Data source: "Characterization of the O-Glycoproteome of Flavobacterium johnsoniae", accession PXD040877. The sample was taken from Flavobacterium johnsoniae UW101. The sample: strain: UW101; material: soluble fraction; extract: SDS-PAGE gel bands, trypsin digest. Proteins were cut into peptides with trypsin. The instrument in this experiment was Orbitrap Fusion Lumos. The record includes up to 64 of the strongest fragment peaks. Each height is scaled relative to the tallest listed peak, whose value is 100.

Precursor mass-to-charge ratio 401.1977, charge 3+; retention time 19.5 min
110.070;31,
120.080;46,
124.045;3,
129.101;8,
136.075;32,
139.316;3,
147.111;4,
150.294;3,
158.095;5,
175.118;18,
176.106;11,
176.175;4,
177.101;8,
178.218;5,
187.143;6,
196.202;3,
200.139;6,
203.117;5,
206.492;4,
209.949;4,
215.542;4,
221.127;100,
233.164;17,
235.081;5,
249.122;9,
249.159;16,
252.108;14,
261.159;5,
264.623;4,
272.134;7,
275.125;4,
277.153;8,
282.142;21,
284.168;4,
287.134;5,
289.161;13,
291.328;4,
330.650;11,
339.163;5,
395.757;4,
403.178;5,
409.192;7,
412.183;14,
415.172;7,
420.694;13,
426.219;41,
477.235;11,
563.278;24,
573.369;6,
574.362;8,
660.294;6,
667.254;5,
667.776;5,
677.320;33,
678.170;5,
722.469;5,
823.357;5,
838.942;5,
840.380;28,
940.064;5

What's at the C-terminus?
Residue: arginine (R).

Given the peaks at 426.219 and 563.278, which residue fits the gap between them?
The peaks are 137.059 apart, matching histidine (H) with residue mass 137.059.

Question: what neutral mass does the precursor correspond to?
From (m/z − 1.00728) × 3 we get 1200.571 Da.

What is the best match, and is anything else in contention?
TFIYNHHNR
Assignment confidence: near certain, 99%

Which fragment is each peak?
175.118 → y1+
289.161 → y2+
426.219 → y3+
563.278 → y4+
282.142 → y4++
677.320 → y5+
339.163 → y5++
840.380 → y6+
420.694 → y6++
477.235 → y7++
249.122 → b2+
272.134 → y2-NH3+
409.192 → y3-NH3+
660.294 → y5-NH3+
330.650 → y5-NH3++
823.357 → y6-NH3+
412.183 → y6-NH3++
221.127 → a2+
233.164 → int(FI-CO)
249.159 → int(IY-CO)
252.108 → int(NH)
261.159 → int(FI)
275.125 → int(HH)
277.153 → int(IY)
415.172 → int(YNH)
110.070 → Imm-H
120.080 → Imm-F
136.075 → Imm-Y

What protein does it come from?
Glutamate--tRNA ligase (gltX, A5FL73), residues 128 to 136.

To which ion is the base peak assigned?
The peak at m/z 221.127 is assigned to a2+, which represents the first 2 residues (TF), charge 1+, minus CO.